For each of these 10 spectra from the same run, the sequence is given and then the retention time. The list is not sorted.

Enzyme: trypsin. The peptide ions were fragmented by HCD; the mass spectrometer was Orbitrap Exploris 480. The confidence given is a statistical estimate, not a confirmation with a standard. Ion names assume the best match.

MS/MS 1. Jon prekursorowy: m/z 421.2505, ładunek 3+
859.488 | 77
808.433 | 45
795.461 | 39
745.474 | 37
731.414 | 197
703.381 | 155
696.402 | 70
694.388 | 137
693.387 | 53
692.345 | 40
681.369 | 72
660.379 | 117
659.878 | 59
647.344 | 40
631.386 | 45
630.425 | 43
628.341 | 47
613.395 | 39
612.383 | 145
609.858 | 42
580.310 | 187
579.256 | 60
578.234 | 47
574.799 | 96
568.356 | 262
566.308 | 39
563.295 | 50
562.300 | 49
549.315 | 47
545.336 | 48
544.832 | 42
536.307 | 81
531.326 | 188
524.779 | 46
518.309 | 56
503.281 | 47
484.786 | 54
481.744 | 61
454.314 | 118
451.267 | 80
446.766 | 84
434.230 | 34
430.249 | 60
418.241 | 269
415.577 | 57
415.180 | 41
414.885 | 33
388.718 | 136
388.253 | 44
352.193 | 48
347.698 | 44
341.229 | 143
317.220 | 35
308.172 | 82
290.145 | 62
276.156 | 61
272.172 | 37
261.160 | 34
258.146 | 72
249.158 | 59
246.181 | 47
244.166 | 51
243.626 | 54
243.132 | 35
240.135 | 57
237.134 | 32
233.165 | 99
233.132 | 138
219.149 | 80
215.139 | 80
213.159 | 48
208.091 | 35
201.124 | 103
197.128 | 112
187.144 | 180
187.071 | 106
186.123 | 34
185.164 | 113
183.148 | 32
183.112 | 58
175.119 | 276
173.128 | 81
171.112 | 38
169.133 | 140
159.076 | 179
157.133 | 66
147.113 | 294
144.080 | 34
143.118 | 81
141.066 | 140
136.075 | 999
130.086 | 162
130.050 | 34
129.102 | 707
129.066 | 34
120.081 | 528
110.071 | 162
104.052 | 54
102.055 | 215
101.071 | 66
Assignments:
ion	m/z
y1 +R	175.119
y2 +D	290.145
y3 +K	418.241
y4 +L	531.326
y5 +Y	694.388
y5(2+)	347.698
y6 +N	808.433
b3 +RAL	341.229
b4 +L	454.314
b5 +N	568.356
b6 +Y	731.414
b4-NH3(2+)	219.149
precursor-NH3(3+)	415.577
imm(Y)	136.075
Putative IDs: {"RALLNYLKDR": "99%"}
Looks chimeric with: GETIKDLDAAVK (3+), giving y1 147.113, b2 187.071, y2 246.181, y3 317.220, y4 388.253, y5 503.281, y8 859.488
Recorded at 49.8 min

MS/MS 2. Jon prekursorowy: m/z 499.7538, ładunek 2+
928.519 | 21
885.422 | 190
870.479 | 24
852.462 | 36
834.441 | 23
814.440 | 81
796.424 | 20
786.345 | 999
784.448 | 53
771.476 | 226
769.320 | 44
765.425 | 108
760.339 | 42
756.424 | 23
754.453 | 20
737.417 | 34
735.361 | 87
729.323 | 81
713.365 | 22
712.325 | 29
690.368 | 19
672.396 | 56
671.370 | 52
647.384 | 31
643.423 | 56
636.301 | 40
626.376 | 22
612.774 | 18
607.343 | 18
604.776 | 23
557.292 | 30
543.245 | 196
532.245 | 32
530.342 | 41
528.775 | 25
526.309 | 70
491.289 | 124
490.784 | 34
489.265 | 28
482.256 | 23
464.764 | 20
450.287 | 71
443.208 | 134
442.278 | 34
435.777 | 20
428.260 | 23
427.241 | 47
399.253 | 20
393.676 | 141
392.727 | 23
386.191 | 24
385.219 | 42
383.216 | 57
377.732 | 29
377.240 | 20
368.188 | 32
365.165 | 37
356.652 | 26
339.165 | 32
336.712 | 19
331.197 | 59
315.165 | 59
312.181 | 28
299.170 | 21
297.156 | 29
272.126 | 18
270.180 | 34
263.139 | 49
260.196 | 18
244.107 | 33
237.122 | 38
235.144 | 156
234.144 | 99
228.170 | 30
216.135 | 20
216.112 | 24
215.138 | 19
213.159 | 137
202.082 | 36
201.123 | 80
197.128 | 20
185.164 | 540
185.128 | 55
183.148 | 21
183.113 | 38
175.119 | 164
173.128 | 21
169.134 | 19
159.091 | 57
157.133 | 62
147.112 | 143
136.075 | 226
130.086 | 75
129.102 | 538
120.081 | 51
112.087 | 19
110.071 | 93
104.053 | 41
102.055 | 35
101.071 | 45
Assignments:
ion	m/z
y1 +R	175.119
y2 +H	312.181
y3 +A	383.216
y4 +C(cam)	543.245
y4(2+)	272.126
y5 +W	729.323
y5(2+)	365.165
y6 +G	786.345
y6(2+)	393.676
y7(2+) +V	443.208
b2 +IV	213.159
b3 +G	270.180
y5-NH3(2+)	356.652
y6-NH3	769.320
a2	185.164
int. GW-CO	216.112
int. GW	244.107
imm(H)	110.071
imm(R-NH3)	112.087
imm(W)	159.091
Putative IDs: {"IVGWC(cam)AHR": "99%"}
Recorded at 42.3 min

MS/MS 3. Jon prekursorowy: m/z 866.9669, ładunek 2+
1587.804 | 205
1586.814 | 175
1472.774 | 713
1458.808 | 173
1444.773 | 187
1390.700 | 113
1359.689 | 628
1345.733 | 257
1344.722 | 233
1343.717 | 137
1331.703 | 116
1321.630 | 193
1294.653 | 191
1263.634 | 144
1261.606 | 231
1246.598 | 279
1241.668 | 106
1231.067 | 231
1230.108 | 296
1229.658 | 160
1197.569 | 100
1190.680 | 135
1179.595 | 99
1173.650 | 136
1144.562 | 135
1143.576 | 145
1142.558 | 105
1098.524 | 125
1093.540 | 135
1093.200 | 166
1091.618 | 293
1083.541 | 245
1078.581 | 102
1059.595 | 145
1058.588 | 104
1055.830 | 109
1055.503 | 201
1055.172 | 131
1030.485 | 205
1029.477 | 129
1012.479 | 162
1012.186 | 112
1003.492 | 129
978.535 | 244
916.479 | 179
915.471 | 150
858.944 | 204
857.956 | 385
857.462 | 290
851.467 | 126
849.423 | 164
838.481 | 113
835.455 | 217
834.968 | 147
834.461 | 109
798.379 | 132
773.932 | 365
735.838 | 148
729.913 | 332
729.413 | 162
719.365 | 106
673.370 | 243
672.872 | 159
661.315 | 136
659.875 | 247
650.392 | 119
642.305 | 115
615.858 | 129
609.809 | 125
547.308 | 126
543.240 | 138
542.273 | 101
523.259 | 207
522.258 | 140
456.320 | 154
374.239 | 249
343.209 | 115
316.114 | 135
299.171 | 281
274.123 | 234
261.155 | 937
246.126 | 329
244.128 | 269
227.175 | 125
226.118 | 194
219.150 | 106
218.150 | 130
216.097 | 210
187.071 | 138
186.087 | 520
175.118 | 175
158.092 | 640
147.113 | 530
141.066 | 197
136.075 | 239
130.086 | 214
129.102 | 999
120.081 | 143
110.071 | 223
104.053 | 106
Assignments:
ion	m/z
y1 +K	147.113
y2 +N	261.155
y3 +I	374.239
y5 +YL	650.392
y8 +GRD	978.535
y9 +L	1091.618
y10 +V	1190.680
y11(2+) +Q	659.875
y13(2+) +LD	773.932
b2 +AD	187.071
b5 +LDQ	543.240
b6 +V	642.305
b10	1083.541
b10(2+)	542.273
b11 +Y	1246.598
b12 +L	1359.689
b13 +I	1472.774
b14 +N	1586.814
y1-H2O	129.102
y1-NH3	130.086
y2-NH3	244.128
y10-NH3	1173.650
a13	1444.773
precursor-H2O(2+)	857.956
imm(Y)	136.075
b14 isotope	1587.804
Putative IDs: {"ADLDQVLGRDYLINK": "99%"}
Recorded at 78.2 min

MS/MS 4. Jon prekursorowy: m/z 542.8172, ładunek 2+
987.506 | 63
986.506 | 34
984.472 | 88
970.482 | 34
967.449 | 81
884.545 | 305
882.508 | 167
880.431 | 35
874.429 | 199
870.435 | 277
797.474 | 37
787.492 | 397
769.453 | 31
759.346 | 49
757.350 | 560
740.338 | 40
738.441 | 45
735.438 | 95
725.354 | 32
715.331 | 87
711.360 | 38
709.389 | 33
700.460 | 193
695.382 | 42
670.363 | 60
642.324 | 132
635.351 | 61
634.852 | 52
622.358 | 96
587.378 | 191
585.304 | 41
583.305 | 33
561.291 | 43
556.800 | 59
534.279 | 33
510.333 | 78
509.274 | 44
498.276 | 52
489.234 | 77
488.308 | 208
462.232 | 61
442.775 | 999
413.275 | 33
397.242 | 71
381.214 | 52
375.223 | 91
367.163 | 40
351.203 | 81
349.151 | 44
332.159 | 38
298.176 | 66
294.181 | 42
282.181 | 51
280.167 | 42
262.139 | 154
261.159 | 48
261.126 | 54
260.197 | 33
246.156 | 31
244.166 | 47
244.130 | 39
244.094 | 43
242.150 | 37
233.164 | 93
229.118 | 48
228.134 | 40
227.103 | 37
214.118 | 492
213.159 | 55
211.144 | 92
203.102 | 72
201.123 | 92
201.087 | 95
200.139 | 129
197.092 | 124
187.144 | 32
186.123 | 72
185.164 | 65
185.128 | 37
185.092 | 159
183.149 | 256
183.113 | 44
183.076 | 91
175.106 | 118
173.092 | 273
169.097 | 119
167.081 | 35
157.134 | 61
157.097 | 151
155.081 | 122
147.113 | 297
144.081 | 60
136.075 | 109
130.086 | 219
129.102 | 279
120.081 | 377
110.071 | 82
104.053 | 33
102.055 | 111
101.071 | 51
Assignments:
ion	m/z
y1 +K	147.113
y2 +D	262.139
y3 +I	375.223
y4 +L	488.308
y5 +V	587.378
y6 +L	700.460
y7 +S	787.492
y8 +P	884.545
y8(2+)	442.775
b2 +EA	201.087
y1-H2O	129.102
y1-NH3	130.086
y2-H2O	244.130
b2-H2O	183.076
b4-H2O	367.163
a1	102.055
a2	173.092
int. PSL-H2O	280.167
int. PSL	298.176
int. PSLV	397.242
int. SLVL	413.275
Putative IDs: {"EAPSLVLIDK": "99%"}
Recorded at 70.1 min

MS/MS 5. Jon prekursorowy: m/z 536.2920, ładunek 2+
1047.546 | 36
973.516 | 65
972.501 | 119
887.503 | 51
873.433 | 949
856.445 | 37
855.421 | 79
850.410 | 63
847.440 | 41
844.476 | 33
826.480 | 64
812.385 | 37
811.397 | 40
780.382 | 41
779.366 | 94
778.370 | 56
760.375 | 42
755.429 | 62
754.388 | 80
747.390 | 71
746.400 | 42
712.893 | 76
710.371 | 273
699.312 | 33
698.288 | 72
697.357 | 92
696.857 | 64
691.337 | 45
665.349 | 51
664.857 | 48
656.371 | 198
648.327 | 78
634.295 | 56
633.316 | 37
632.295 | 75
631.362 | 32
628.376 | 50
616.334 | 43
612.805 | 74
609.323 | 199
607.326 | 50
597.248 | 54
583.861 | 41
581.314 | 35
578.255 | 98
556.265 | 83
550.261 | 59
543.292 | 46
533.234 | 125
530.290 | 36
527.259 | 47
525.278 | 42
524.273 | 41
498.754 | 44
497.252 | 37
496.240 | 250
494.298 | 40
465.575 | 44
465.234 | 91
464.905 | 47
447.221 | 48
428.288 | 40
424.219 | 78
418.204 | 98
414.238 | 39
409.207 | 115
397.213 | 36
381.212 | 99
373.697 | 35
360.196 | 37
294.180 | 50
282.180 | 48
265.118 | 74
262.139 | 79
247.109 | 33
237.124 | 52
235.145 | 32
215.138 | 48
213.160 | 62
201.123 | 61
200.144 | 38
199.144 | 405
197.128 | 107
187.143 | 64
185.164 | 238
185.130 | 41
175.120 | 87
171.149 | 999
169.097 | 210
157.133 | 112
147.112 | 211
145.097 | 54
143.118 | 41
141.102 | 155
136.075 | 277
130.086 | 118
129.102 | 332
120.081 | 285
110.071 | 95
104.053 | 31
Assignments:
ion	m/z
y1 +K	147.112
y2 +D	262.139
y3 +F	409.207
y4 +S	496.240
y5 +I	609.323
y6 +T	710.371
y7 +Y	873.433
y8 +V	972.501
b2 +VV	199.144
y1-H2O	129.102
y1-NH3	130.086
y7-H2O	855.421
a2	171.149
int. TI-CO	187.143
int. TI-H2O	197.128
int. IS	201.123
int. TI	215.138
int. YT-CO	237.124
int. YT-H2O	247.109
int. YT	265.118
int. YTIS	465.234
imm(F)	120.081
imm(Y)	136.075
Putative IDs: {"VVYTISFDK": "99%"}
Recorded at 66.3 min

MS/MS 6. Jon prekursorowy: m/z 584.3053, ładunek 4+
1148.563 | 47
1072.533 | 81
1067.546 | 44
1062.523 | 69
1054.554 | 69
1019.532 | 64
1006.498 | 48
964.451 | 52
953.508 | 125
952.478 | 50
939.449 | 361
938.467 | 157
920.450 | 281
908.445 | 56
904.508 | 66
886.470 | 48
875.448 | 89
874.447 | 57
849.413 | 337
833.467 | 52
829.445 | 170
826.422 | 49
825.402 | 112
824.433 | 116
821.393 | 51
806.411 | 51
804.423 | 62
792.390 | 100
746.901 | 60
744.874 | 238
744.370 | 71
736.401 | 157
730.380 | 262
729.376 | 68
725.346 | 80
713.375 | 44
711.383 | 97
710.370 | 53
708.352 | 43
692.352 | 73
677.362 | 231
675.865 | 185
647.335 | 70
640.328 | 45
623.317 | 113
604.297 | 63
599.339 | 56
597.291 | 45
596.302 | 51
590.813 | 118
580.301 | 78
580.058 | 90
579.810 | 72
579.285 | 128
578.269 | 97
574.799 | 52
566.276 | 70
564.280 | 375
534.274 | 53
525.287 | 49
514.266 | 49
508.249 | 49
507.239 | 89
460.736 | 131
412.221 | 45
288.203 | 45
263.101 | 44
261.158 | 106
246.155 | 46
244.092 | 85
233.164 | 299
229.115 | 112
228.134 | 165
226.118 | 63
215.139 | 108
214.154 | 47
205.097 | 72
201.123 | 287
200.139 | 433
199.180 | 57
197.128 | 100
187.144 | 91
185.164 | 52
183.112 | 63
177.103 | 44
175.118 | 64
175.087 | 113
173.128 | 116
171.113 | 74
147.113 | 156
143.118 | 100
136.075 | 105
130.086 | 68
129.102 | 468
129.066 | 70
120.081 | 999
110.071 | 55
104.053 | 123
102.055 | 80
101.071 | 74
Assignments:
ion	m/z
y1 +K	147.113
y2 +N	261.158
y5 +AYT	596.302
y6 +E	725.346
y9 +DKV	1067.546
y9(2+)	534.274
y10(2+) +L	590.813
y12(2+) +GL	675.865
y13(2+) +A	711.383
y14(2+) +A	746.901
y15(2+) +D	804.423
y1-H2O	129.102
y1-NH3	130.086
y7-H2O	806.411
b5-NH3	597.291
b6-NH3	710.370
b7-NH3	825.402
a1	101.071
a2	214.154
precursor-H2O(4+)	579.810
precursor-NH3(4+)	580.058
imm(E)	102.055
imm(Y)	136.075
Putative IDs: {"QIEKDLDAAGLLDKVEAYTNK": "90%"}
Looks chimeric with: IKVEEMVAGDIGC(cam)TVK (3+), giving y5 564.280, b5 599.339, y6 677.362, b6 730.380, y7 792.390, b7 829.445, y8 849.413, y9 920.450, b10 1072.533
Recorded at 90.2 min

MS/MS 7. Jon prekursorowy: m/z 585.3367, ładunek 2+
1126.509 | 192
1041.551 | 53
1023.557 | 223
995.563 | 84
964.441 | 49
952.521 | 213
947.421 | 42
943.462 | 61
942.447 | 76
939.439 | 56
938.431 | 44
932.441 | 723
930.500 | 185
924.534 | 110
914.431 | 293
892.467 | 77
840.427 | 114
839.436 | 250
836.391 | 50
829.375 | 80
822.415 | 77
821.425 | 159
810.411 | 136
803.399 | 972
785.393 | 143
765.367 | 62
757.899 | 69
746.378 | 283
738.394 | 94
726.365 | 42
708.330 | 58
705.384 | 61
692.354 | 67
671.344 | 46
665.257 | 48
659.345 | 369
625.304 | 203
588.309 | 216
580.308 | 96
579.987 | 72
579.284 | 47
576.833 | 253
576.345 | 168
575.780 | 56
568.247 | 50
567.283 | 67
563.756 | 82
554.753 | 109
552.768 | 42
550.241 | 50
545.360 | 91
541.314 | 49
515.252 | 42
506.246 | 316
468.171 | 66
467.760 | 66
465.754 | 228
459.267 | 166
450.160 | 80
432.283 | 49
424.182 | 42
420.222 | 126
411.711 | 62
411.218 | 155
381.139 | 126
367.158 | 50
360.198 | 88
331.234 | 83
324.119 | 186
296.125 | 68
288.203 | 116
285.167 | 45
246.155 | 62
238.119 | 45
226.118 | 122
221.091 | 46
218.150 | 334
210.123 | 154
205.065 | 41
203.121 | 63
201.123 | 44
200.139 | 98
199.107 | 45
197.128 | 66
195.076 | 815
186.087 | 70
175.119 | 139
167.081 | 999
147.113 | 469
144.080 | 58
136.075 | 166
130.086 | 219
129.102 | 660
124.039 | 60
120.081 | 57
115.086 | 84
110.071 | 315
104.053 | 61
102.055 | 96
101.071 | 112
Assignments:
ion	m/z
y1 +K	147.113
y2 +A	218.150
y3 +L	331.234
y4 +T	432.283
y5 +I	545.360
b2 +QR	285.167
b5 +QPD	625.304
b6 +I	738.394
b7 +T	839.436
b7(2+)	420.222
b8 +L	952.521
b9 +A	1023.557
y1-H2O	129.102
y1-NH3	130.086
y2-H2O	200.139
y2-NH3	201.123
b7-H2O	821.425
b7-NH3	822.415
b7-H2O(2+)	411.218
b7-NH3(2+)	411.711
b8-H2O(2+)	467.760
a1	101.071
a9	995.563
Putative IDs: {"QRQPDITLAK": "99%"}
Recorded at 41.6 min

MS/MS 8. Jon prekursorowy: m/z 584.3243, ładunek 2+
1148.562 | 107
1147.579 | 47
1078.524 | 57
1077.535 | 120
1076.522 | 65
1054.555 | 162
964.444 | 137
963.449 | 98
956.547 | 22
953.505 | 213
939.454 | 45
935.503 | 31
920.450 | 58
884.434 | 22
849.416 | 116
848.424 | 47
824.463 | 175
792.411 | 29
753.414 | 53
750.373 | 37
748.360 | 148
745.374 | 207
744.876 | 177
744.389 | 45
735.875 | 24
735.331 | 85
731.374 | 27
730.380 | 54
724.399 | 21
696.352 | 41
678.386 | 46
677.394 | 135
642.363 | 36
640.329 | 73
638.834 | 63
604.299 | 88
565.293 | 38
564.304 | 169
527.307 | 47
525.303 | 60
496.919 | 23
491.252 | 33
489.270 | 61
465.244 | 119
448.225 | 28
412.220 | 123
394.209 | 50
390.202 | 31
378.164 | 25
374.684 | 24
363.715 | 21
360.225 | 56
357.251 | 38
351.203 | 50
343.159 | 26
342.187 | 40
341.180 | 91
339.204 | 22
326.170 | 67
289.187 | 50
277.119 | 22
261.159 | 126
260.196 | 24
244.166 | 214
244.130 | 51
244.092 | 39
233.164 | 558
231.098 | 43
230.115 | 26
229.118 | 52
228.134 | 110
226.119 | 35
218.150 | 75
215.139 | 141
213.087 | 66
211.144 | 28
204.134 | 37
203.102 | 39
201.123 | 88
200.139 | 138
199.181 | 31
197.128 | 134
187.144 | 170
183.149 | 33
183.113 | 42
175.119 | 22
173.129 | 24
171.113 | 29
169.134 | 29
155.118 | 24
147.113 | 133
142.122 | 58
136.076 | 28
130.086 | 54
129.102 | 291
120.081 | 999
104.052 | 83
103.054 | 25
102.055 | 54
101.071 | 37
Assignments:
ion	m/z
y1 +K	147.113
y2 +G	204.134
y3 +F	351.203
y4 +N	465.244
y5 +V	564.304
y6 +L	677.394
y6(2+)	339.204
y7 +F	824.463
y8 +E	953.505
y9 +T	1054.555
b2 +IT	215.139
b4 +EF	491.252
y1-H2O	129.102
y1-NH3	130.086
y4-NH3	448.225
y8-H2O	935.503
b2-H2O	197.128
b3-H2O	326.170
a2	187.144
int. TEF	378.164
int. EFL	390.202
int. EFLV	489.270
imm(E)	102.055
imm(F)	120.081
Putative IDs: {"ITEFLVNFGK": "99%"}
Looks chimeric with: FLPDKAIDLMDEAAAK (3+), giving y2 218.150, b2 261.159, y3 289.187, y4 360.225, y7 735.331, y9 963.449, y10 1076.522
Recorded at 84.5 min

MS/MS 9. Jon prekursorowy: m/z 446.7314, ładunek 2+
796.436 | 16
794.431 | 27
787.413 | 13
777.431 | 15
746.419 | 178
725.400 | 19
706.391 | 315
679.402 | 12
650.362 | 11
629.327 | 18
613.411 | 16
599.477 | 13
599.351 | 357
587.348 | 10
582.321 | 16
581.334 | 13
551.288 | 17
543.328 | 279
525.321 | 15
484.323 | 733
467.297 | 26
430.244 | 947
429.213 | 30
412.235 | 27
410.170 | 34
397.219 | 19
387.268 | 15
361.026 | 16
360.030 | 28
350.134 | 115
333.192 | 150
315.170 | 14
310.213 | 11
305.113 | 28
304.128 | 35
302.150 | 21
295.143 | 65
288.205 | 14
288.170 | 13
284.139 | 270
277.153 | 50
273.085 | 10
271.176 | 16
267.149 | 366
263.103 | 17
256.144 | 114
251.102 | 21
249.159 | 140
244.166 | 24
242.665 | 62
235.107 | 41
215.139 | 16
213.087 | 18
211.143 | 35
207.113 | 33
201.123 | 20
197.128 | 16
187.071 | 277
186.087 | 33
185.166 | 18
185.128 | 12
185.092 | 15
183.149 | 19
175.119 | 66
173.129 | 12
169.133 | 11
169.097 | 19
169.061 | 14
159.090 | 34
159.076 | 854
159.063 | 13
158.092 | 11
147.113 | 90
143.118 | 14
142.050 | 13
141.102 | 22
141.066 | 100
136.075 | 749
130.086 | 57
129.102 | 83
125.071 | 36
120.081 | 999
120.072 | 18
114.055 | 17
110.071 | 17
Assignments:
ion	m/z
y1 +K	147.113
y2 +W	333.192
y3 +P	430.244
y4 +L	543.328
y5 +Y	706.391
y6 +A	777.431
b2 +DA	187.071
b3 +Y	350.134
y1-H2O	129.102
y1-NH3	130.086
y3-H2O	412.235
y4-H2O	525.321
b2-H2O	169.061
a2	159.076
int. LP-CO	183.149
int. AY-CO	207.113
int. LP	211.143
int. AY	235.107
int. YL-CO	249.159
int. PW-CO	256.144
int. YL	277.153
int. PW	284.139
imm(Y)	136.075
imm(W)	159.090
Putative IDs: {"DAYLPWK": "99%"}
Looks chimeric with: FFDPVLR (2+), giving y1 175.119, y2 288.205, b2 295.143, b3 410.170, y4 484.323, y5 599.351, y6 746.419
Recorded at 74.0 min

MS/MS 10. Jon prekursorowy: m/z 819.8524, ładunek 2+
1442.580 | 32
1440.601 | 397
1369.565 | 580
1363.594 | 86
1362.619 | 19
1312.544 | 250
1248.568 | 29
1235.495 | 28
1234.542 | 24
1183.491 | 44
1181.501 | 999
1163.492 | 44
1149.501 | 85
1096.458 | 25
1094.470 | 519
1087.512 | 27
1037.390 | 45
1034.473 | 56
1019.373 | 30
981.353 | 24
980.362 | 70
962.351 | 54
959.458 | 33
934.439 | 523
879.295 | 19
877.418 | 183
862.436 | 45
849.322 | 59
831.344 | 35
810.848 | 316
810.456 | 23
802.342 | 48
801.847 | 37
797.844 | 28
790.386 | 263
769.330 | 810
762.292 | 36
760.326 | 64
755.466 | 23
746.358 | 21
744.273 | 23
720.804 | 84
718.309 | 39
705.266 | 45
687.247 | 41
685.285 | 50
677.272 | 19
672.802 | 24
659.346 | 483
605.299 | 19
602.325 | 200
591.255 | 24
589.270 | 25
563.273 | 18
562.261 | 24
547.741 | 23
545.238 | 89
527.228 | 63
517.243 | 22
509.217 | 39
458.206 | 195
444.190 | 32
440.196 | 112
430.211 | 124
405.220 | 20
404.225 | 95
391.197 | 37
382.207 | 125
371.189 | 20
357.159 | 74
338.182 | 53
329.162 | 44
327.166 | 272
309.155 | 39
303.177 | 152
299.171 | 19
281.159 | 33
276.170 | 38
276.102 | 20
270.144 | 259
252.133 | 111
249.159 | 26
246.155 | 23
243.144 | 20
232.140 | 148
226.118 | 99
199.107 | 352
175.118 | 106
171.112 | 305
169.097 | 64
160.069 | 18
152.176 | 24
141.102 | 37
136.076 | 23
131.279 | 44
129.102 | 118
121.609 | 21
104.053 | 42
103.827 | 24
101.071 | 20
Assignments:
ion	m/z
y1 +R	175.118
y2 +G	232.140
y3 +A	303.177
y4 +T	404.225
y6 +PT	602.325
y7 +G	659.346
y8 +M	790.386
y9 +S	877.418
y10 +G	934.439
y11 +C(cam)	1094.470
y11(2+)	547.741
y12 +S	1181.501
y12(2+)	591.255
y13 +M	1312.544
y14 +G	1369.565
y14(2+)	685.285
y15 +A	1440.601
y15(2+)	720.804
y16(2+) +P	769.330
b2 +TP	199.107
b3 +A	270.144
b4 +G	327.166
b5 +M	458.206
b6 +S	545.238
b7 +C(cam)	705.266
b8 +G	762.292
b9 +S	849.322
b10 +M	980.362
b11 +G	1037.390
b13 +PT	1235.495
y9-H2O(2+)	430.211
y12-H2O	1163.492
y16-H2O(2+)	760.326
b3-H2O	252.133
b4-H2O	309.155
b5-H2O	440.196
b6-H2O	527.228
b8-H2O	744.273
b10-H2O	962.351
b11-H2O	1019.373
a2	171.112
a4	299.171
a6	517.243
a7	677.272
precursor-H2O(2+)	810.848
int. PA-CO	141.102
int. PA	169.097
int. PAG	226.118
int. GMS	276.102
int. PAGM	357.159
int. PTTA	371.189
int. PAGMS	444.190
imm(M)	104.053
Putative IDs: {"TPAGMSC(cam)GSMGPTTAGR": "99%"}
Looks chimeric with: LYQM(ox)QQLENNDAR (2+), giving y2 246.155, y5 589.270, y6 718.309, y8 959.458, y9 1087.512, y10 1234.542
Recorded at 46.3 min